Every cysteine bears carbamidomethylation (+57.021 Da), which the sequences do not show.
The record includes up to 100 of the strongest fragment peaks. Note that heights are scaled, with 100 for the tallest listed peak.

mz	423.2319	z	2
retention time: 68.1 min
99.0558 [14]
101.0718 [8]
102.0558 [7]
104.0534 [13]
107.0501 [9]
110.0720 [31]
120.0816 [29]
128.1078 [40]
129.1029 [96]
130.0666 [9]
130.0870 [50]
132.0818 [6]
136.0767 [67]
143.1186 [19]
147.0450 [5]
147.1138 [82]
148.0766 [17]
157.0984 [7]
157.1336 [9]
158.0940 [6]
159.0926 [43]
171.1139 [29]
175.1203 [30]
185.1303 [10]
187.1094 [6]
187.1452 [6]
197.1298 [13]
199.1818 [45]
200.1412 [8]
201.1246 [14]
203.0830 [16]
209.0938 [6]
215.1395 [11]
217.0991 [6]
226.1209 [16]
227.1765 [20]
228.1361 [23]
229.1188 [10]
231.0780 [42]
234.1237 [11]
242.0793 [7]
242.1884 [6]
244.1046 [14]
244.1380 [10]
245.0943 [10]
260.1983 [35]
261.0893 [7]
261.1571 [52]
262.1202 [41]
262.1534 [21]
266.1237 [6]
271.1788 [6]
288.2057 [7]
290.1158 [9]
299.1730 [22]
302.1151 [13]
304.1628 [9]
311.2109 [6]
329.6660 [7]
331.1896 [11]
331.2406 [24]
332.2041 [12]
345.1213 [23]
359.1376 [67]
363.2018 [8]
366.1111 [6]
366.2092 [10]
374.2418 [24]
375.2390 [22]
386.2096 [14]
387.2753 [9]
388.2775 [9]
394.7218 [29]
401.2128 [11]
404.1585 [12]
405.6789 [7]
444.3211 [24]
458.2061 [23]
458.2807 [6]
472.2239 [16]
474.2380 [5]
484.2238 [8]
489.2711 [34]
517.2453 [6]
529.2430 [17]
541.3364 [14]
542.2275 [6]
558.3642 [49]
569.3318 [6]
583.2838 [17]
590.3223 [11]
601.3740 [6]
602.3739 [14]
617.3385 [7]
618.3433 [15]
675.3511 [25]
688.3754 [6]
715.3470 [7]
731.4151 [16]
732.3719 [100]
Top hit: IGWDLNK
Confidence: secure
Runners-up: none in contention
Modifications: none | Calculated monoisotopic mass: 844.4443 Da | Precursor error: +5.8 ppm | Explained intensity: 35% | Bonds covered: 6 of 6 | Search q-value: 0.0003 | From protein: Uncharacterized protein (A0A8R1WJ16) | Position in protein: 452-458 | Organism: Bombyx mori | Measured neutral mass: 844.449 Da | Order taken from the database: none
Assignments: 147.1138: y1 | 261.1571: y2 | 374.2418: y3 | 489.2711: y4 | 675.3511: y5 | 732.3719: y6 | 171.1139: b2 | 472.2239: b4 | 129.1029: y1-H2O | 130.0870: y1-NH3 | 329.6660: y5-NH3++ | 715.3470: y6-NH3 | 143.1186: a2 | 359.1376: int. GWD | 529.2430: int. WDLN | 159.0926: immonium W

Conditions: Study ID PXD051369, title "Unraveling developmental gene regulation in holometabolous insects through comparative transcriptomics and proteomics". The sample under study is from Bombyx mori. Conditions of this sample: material: whole animal; time: egg, freshly laid (white); stage: egg. Digestion protease: trypsin. The measurements used Orbitrap Exploris 480 as the mass spectrometer and HCD for fragmentation.